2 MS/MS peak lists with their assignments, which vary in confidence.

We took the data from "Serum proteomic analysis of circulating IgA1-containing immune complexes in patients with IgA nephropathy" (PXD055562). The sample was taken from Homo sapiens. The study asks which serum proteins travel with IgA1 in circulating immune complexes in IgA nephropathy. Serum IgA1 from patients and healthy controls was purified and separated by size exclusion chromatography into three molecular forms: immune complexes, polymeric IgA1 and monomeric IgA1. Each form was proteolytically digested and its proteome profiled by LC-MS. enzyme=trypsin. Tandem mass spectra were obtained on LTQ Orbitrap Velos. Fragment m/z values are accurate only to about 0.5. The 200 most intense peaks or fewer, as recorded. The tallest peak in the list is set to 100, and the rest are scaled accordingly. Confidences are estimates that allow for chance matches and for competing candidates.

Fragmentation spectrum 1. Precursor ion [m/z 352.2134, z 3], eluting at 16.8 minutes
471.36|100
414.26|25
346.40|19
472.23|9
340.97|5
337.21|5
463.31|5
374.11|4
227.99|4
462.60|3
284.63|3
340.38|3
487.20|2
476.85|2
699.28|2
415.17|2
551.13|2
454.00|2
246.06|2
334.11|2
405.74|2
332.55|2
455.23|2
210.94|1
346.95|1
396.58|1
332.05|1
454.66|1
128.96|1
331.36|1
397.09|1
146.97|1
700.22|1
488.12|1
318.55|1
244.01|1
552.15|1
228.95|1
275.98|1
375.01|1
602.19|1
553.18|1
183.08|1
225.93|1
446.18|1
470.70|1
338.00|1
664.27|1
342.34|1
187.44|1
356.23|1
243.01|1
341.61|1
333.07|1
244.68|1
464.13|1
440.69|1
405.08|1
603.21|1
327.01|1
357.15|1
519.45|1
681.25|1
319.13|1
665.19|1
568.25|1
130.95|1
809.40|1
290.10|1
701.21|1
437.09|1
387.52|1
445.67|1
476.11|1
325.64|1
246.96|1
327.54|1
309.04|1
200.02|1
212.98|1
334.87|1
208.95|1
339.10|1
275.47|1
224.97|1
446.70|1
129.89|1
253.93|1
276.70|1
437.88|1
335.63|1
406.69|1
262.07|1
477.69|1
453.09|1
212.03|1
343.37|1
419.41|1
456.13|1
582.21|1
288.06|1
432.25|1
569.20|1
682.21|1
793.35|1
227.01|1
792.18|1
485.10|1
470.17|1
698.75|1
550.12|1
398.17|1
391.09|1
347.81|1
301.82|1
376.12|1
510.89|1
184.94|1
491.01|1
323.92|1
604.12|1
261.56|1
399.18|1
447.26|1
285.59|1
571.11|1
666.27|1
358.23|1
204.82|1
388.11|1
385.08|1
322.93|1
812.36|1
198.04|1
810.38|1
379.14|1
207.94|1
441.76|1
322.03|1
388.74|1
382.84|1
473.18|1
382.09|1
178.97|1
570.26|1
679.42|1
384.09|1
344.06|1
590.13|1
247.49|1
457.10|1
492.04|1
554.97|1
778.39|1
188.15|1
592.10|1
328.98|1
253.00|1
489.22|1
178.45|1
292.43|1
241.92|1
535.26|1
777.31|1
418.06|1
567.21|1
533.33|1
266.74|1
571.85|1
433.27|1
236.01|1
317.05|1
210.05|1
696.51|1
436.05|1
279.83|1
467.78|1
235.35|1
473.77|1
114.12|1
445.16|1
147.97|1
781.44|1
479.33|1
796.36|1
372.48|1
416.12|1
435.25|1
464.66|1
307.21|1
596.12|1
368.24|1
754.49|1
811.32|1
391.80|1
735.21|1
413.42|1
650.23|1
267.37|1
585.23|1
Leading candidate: QVIINLINQ (prob. 80%) / none of these (prob. 20%)
Interpreted peaks: 227.99 -> b2, 284.63 -> b5²⁺, 346.40 -> precursor-H2O³⁺, 374.11 -> y3, 375.01 -> y3 isotope, 414.26 -> y7²⁺, 487.20 -> y4, 488.12 -> y4 isotope, 551.13 -> b5-NH3, 552.15 -> b5-NH3 isotope

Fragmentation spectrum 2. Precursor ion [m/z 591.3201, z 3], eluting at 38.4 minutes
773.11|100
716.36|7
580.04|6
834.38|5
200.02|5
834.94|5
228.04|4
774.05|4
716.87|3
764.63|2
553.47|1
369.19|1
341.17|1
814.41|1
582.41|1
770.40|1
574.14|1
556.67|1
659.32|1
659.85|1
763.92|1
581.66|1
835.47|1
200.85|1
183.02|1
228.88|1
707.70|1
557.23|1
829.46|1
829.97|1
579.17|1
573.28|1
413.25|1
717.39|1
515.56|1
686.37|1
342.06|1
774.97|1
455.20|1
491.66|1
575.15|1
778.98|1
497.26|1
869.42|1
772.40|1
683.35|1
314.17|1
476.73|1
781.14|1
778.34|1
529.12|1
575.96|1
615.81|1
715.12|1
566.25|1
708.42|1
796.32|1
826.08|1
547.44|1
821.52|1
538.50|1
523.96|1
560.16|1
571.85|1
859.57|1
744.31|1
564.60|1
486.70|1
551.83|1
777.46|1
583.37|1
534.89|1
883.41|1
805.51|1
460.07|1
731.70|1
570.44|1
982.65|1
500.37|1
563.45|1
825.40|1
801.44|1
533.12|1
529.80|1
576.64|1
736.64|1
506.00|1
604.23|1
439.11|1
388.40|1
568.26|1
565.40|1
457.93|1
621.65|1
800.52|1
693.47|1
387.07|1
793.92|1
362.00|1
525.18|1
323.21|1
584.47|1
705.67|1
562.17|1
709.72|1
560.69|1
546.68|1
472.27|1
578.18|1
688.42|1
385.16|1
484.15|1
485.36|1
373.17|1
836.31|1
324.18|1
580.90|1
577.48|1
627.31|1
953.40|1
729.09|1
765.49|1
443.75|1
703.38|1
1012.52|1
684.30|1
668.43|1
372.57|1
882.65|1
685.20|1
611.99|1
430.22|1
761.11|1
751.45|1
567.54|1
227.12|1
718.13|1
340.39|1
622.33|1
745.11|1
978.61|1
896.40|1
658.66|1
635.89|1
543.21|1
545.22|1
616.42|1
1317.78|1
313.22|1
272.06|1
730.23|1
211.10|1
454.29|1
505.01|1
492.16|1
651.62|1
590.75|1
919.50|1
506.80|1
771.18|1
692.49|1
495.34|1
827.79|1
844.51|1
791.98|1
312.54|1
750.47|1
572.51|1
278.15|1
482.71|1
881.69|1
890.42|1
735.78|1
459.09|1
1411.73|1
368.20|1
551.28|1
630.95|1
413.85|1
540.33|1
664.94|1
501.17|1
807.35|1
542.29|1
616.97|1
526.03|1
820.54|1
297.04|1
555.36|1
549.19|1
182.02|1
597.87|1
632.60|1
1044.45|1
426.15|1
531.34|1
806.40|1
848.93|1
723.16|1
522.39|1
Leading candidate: NILNSEELDIQDLKK (prob. 60%) / none of these (prob. 40%)
Interpreted peaks: 200.02 -> a2, 228.04 -> b2, 716.36 -> y12²⁺, 773.11 -> y13²⁺